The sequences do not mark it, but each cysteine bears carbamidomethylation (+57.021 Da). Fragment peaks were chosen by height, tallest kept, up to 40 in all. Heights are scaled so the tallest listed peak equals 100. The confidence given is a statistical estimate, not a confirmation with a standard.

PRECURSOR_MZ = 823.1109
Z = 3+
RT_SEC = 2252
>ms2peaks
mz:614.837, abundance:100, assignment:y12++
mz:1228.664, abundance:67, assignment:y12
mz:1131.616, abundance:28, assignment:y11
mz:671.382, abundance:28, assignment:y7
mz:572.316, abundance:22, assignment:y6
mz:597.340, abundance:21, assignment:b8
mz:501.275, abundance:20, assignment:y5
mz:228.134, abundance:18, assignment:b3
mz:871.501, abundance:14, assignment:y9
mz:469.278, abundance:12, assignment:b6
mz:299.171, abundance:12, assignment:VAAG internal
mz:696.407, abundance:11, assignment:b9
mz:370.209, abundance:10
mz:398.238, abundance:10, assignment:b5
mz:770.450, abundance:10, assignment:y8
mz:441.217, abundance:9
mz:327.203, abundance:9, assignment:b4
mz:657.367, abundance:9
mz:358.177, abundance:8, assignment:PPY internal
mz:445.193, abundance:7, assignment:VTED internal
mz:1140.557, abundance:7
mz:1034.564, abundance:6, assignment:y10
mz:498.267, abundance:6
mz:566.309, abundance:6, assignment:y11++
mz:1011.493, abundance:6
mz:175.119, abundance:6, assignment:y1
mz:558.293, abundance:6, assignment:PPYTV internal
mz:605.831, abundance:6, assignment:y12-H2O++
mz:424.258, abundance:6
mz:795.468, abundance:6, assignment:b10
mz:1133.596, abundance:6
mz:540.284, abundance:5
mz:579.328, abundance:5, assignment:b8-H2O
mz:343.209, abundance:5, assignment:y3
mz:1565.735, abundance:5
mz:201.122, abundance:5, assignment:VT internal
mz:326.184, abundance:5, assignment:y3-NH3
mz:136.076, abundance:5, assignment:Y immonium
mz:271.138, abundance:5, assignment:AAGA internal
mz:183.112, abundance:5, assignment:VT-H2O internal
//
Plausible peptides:
#1 GAVVAAGAVVTEDVPPYTVVAGTPAR [99%]
PTMs: none
Calculated monoisotopic mass: 2466.3118 Da
Precursor mass error: -0.4 ppm
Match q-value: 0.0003
Measured neutral mass: 2466.311 Da

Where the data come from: Protein digestion was performed with trypsin. Instrument: Q Exactive HF, HCD.